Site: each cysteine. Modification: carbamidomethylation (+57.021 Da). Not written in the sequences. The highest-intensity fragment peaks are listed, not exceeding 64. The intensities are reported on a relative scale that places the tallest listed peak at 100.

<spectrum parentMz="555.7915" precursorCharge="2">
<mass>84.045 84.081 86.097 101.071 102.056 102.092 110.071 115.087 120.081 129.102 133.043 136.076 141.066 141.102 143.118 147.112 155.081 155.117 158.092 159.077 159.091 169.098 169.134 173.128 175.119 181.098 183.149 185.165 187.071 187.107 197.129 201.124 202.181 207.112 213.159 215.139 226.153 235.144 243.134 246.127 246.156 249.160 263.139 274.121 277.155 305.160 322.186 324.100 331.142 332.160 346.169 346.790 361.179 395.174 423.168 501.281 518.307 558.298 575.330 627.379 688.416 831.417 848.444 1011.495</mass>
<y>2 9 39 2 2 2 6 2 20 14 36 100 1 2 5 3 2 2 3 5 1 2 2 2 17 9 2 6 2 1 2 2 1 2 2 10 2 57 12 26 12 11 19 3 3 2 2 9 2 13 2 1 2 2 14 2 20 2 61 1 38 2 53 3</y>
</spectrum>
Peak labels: y1 at 175.12; y2 at 322.19; y4 at 518.31; y5 at 575.33; y6 at 688.42; y7 at 848.44; y8 at 1011.50; b2 at 263.14; b3 at 423.17; y1-NH3 at 158.09; y2-NH3 at 305.16; y4-NH3 at 501.28; y5-NH3 at 558.30; y7-NH3 at 831.42; a2 at 235.14; a3 at 395.17; internal GP at 155.08; internal PV-CO at 169.13; internal PV at 197.13; internal CI-CO at 246.13; internal CI at 274.12; internal YC at 324.10; internal CIG at 331.14; imm(L/I) at 86.10; imm(F) at 120.08; imm(C(cam)) at 133.04; imm(Y) at 136.08
Best match: VYCIGPVFR - 99%
Molecular formula: C52H79N13O12S; Theoretical neutral mass: 1109.5692 Da; Precursor error: -0.7 ppm; Protein match: Aspartate--tRNA ligase, cytoplasmic (BJF96_g3800, A0A2J8C7E0); Protein positions: 345-353; Species: Verticillium dahliae; Precursor neutral mass: 1109.568 Da

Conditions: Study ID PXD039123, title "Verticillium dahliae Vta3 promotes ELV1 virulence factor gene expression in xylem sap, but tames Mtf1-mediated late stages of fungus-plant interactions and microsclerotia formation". The sample was sourced from Verticillium dahliae JR2. For digestion, trypsin was used. The spectra were recorded on Q Exactive HF. Multiply charged fragments may be listed at their singly charged m/z, since the data were charge-deconvoluted.